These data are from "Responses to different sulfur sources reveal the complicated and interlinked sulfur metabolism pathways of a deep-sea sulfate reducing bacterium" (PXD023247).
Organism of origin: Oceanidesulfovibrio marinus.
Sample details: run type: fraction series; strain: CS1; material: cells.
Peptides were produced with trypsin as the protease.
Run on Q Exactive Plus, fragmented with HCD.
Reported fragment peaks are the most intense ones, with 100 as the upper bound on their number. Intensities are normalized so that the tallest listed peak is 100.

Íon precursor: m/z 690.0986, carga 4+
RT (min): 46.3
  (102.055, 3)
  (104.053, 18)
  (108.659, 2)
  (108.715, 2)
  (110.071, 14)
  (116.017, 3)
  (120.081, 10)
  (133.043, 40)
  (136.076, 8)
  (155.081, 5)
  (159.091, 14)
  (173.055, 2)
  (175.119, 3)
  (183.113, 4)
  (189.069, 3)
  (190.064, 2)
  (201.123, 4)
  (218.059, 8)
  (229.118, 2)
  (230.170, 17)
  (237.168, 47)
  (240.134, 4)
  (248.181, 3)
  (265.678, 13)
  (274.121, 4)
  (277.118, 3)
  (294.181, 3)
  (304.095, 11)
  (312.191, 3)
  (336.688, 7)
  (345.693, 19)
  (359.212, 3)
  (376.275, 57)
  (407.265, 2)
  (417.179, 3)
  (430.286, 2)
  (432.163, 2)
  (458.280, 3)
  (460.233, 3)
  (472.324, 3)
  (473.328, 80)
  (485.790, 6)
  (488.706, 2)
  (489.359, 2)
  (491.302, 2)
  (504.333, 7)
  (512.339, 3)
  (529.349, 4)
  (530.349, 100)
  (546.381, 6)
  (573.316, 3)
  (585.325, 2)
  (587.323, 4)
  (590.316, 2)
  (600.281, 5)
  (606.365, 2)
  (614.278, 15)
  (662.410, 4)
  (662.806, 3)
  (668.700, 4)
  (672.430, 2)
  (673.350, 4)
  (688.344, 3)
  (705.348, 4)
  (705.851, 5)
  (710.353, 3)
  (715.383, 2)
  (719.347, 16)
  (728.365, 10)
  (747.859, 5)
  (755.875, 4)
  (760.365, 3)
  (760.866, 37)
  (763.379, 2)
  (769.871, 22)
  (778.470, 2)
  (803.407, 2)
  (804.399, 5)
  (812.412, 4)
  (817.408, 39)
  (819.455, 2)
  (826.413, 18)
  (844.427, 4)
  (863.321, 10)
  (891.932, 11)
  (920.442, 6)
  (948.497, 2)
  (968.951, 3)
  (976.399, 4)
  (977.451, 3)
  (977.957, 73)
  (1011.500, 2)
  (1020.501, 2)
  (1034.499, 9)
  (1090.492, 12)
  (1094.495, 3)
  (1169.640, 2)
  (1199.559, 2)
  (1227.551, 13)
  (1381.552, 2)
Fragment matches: y3 (530.349), y2 (473.328), b15²⁺ (977.957), y1 (376.275), y2²⁺ (237.168), C(cam) immonium (133.043), b12-H2O²⁺ (817.408), b11-H2O²⁺ (760.866), b11²⁺ (769.871), y4²⁺ (345.693), b12²⁺ (826.413), M immonium (104.053), intact tag (230.170), b10²⁺ (719.347), b8²⁺ (614.278), H immonium (110.071), b8 (1227.551), y3²⁺ (265.678), b7 (1090.492), internal-MGD (304.095), b13²⁺ (891.932), b16²⁺ (1034.499), internal-C(+57.02)G (218.059), b14²⁺ (920.442), internal-GP (155.081), internal-LC(+57.02) (274.121), b5 (844.427), b3 (587.323), y4-NH3 (673.350), internal-VE-CO (201.123), y3-H2O (512.339), b2 (458.280), b15-H2O²⁺ (968.951), internal-IMGD (417.179), internal-PLT (312.191), b1 (359.212), b9²⁺ (662.806), E immonium (102.055), internal-MG (189.069), internal-PLT-H2O (294.181), b4 (715.383), internal-C(+57.02)G-CO (190.064), a2 (430.286), a8 (1199.559), internal-GD (173.055), internal-VE (229.118)
Best hit: (+229.16)-EVEQEMDHPLTIMGDLC(+57.02)GPK(+229.16)
Match confidence: 99%
Alternatives: n/a
PTMs: a TMT 6/10/11-plex tag on the N-terminus, carbamidomethylation on C17 and a TMT 6/10/11-plex tag on K20 | Monoisotopic mass: 2756.3589 Da | Precursor error: +2.3 ppm | Intensity explained: 78% | Bonds covered: 18 of 19 | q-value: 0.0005 | Order not fixed by the main ion series: M6-D7